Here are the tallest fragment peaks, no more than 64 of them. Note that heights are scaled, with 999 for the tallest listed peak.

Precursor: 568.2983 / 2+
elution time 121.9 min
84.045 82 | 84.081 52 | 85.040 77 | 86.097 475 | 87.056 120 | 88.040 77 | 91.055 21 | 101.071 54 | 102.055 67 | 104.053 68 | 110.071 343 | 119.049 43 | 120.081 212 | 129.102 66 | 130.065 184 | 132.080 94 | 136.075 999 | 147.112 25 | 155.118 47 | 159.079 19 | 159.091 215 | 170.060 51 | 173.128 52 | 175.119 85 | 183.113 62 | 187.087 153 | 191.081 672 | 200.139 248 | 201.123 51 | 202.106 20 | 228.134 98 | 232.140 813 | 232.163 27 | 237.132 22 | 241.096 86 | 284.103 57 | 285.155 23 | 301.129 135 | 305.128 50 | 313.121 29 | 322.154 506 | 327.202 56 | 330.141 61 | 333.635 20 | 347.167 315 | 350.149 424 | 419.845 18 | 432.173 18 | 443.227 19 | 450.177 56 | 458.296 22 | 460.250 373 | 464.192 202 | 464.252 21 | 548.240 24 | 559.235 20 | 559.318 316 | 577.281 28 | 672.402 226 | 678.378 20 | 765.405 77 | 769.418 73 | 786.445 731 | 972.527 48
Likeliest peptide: YWNLVLN(deam)GR
Confidence: 99%
Modifications: deamidation on N7; Molecular formula: C53H78N14O14; Mass error: -0.1 ppm; Source protein: DCN1-like protein 1 (DCUN1D1, Q96GG9); Protein positions: 181-189; Organism: Homo sapiens; Measured neutral mass: 1134.582 Da
Fragment ions:
86.097 → imm L/I
87.056 → imm N
136.075 → imm Y
159.091 → imm W
175.119 → y1+
200.139 → int NL-CO
228.134 → int NL
232.140 → y2+
301.129 → int WN
322.154 → a2+
327.202 → int NLV
330.141 → y3-NH3+
347.167 → y3+
350.149 → b2+
443.227 → y4-NH3+
460.250 → y4+
464.192 → b3+
559.318 → y5+
577.281 → b4+
672.402 → y6+
769.418 → y7-NH3+
786.445 → y7+
972.527 → y8+

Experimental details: Origin (species): Homo sapiens. Recorded for this sample: strain: K562; treatment: none (nuclear proteome); extract: nuclear extract, FASP digest; method: label-free, SAX fractionation; fraction: SAX pH 5. Fragmentation technique: HCD.